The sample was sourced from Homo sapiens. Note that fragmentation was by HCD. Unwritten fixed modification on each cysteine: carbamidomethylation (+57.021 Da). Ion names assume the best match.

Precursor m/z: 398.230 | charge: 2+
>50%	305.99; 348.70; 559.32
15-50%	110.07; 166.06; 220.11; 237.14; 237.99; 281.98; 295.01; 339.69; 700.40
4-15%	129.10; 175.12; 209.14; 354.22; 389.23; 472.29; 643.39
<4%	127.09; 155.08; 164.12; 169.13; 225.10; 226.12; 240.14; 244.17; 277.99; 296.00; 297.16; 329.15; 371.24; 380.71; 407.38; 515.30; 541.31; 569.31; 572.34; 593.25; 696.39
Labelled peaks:
110.07 immonium H
175.12 y1
209.14 a2
225.10 internal HS
237.14 b2
339.69 y6-H2O^2+
348.70 y6^2+
354.22 y3-NH3
371.24 y3
389.23 precursor-H2O^2+
472.29 y4
541.31 y5-H2O
559.32 y5
696.39 y6
ID: VHSTPVR [99%]
Share of listed intensity explained: 54% | Cleavages seen: 5 of 6